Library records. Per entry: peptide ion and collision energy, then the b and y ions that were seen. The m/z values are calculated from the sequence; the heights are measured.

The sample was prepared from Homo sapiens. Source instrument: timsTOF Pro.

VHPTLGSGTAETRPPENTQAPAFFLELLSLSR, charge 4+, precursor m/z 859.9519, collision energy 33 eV
461.243	70	b10^2
462.267	93	y4
465.785	66	y8^2
539.319	64	y9^2
575.351	54	y5
612.853	65	y10^2
688.435	100	y6
692.373	98	b7
696.898	74	y12^2
751.392	54	b15^2
817.478	64	y7
923.458	73	b18^2
987.487	46	b19^2
1023.006	92	b20^2
1077.630	99	y9
1107.051	81	b22^2
1180.585	52	b23^2
1254.119	75	b24^2
1392.789	36	y12

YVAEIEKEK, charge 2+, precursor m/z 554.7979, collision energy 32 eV
263.139	14	b2
404.250	35	y3
463.219	46	b4
576.303	25	b5
646.377	46	y5
775.420	39	y6
846.457	100	y7
945.525	44	y8

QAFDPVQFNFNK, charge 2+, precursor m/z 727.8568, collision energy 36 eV
462.198	95	b4
522.267	89	y4
669.336	94	y5
797.394	32	y6
896.462	81	y7
993.515	92	y8
1108.542	100	y9
1255.611	48	y10

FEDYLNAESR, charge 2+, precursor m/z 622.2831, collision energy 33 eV
277.118	21	b2
391.194	25	y3
392.145	48	b3
462.231	33	y4
555.209	19	b4
576.274	100	y5
668.293	36	b5
689.358	49	y6
852.421	30	y7
967.448	78	y8
982.415	23	b8
1096.491	18	y9

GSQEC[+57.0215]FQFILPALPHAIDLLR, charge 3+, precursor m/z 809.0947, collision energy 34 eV
608.364	76	y11^2
664.906	92	y12^2
700.435	78	y6
709.261	48	b6
721.448	100	y13^2
837.320	46	b7
934.547	61	y8
1047.631	58	y9
1097.472	52	b9
1215.721	29	y11